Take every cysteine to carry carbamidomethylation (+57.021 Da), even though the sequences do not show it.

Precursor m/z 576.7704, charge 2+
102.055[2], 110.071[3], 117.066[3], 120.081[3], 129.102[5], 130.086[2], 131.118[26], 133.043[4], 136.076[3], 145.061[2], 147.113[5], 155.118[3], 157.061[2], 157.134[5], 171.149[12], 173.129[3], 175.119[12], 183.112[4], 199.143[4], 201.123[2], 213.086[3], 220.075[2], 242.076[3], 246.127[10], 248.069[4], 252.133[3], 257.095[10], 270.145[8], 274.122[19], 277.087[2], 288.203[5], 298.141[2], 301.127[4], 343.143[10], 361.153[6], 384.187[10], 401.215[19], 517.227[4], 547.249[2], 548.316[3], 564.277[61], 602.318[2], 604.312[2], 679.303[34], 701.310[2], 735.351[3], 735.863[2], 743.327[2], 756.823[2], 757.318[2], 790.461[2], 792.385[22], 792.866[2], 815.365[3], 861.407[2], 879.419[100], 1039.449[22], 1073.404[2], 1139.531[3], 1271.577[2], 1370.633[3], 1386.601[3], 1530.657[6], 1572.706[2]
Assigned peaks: 175.12 = y1 +R | 401.22 = y3 +PE | 564.28 = y4 +Y | 679.30 = y5 +D | 792.39 = y6 +I | 879.42 = y7 +S | 1039.45 = y8 +C | 274.12 = b2 +LC | 361.15 = b3 +S | 384.19 = y3-NH3 | 547.25 = y4-NH3 | 861.41 = y7-H2O | 343.14 = b3-H2O | 246.13 = a2 | 173.13 = internal-SI-CO | 183.11 = internal-SI-H2O | 201.12 = internal-SI | 220.08 = internal-CS-CO | 248.07 = internal-CS | 102.06 = immonium E | 133.04 = immonium C(cam) | 136.08 = immonium Y
Peptide: LCSIDYPER [99%]
Mods: only the fixed ones
Molecular formula: C49H77N13O17S
Calculated mass: 1151.5281 Da
Error: -1.6 ppm
Share of listed intensity explained: 67%
Order taken from the database: P7-E8

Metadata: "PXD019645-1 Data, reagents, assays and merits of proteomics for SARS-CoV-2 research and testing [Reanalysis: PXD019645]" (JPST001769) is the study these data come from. The proteins were cleaved with trypsin. Analysis was carried out on Orbitrap Fusion Lumos.